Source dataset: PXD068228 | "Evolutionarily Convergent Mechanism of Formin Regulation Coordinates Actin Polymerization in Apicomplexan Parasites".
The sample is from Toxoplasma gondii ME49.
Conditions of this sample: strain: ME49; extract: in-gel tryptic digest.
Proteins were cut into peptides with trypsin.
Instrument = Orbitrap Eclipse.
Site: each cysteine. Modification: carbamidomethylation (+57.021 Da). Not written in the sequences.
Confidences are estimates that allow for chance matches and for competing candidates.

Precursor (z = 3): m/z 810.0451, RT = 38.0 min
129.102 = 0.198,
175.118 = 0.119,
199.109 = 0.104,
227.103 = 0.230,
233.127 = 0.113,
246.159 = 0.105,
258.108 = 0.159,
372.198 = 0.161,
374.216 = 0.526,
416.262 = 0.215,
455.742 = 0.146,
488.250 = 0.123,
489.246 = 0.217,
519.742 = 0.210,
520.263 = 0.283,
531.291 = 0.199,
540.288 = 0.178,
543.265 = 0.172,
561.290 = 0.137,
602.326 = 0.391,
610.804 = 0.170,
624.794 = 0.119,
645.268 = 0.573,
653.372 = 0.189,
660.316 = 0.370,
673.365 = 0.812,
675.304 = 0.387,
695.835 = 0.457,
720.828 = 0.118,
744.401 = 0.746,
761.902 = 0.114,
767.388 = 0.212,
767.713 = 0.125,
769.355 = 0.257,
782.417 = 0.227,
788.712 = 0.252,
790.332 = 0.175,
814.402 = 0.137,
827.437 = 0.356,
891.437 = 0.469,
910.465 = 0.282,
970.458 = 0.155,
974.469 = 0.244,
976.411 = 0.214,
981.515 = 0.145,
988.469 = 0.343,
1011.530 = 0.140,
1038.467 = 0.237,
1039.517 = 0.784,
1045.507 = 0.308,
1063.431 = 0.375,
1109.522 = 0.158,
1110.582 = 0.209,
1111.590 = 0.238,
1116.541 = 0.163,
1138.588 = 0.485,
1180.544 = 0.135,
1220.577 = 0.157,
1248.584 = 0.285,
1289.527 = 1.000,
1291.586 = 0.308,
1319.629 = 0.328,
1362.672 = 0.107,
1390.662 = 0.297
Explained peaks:
175.118 y1+
246.159 y2+
416.262 y4+
531.291 y5+
602.326 y6+
673.365 y7+
744.401 y8+
891.437 y9+
1038.467 y10+
519.742 y10++
1109.522 y11+
1180.544 y12+
720.828 y14++
814.402 b7+
988.469 b9+
543.265 b10++
1248.584 b11+
624.794 b11++
1319.629 b12+
660.316 b12++
1390.662 b13+
695.835 b13++
769.355 b14++
827.437 y9-CH4SO+
974.469 y10-CH4SO+
1045.507 y11-CH4SO+
1116.541 y12-CH4SO+
199.109 b4-NH3++
970.458 b9-H2O+
1362.672 a13+
788.712 precursor-CH4SO+++
258.108 int AAD
Possible peptides:
  VKADRDESSPYAAM(ox)M(ox)AAADVAAR (prob. 0.99)
PTMs: oxidation on M14 and oxidation on M15; Formula: C99H162N30O37S2; Theoretical neutral mass: 2427.1159 Da; Mass error: -1.0 ppm; Share of listed intensity explained: 49%; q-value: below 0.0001; Species: Toxoplasma gondii; Measured neutral mass: 2427.113 Da